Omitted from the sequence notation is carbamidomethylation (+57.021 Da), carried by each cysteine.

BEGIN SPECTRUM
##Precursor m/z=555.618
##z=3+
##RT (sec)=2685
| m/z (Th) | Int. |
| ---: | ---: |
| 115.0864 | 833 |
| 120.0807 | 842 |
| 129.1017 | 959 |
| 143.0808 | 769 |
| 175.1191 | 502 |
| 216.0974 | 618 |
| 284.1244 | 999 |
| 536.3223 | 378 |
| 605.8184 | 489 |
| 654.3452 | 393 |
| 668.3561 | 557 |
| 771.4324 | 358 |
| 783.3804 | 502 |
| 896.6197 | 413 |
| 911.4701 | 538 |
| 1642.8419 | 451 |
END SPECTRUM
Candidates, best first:
- AASQPGELKDW[+3.9949]FVGR: 0.85
PTMs: oxidation to kynurenine on W11
Chemical formula: C74H113N21O23
Intensity explained: 73%
Cleavages seen: 7 of 14
Observed mass: 1663.832 Da
Residues the ladder does not order: S3-Q4, G6-L8, W11-G14
Ion assignments: y1 = 175.1191, y5 = 668.3561, y6 = 783.3804, y7 = 911.4701, y10²⁺ = 605.8184, y11²⁺ = 654.3452, b2 = 143.0808, a2 = 115.0864, internal-SQ = 216.0974, internal-PGE = 284.1244, imm(F) = 120.0807

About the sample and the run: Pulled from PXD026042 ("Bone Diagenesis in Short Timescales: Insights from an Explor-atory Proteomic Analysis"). The sample originates from Rattus rattus. Exploratory bottom-up proteomics of rat limb bones to see how post-mortem conditions affect bone protein decay over short forensic timescales. Whole carcasses and excised fleshed limbs were exposed on a plastic surface, and defleshed bones were buried in soil. Samples were retrieved at intervals over 28 weeks, with 0-week controls. Recorded for this sample: material: limb bone; extract: acid-insoluble guanidine hydrochloride extract. Protein digestion was performed with trypsin. Instrument of acquisition: Q Exactive HF.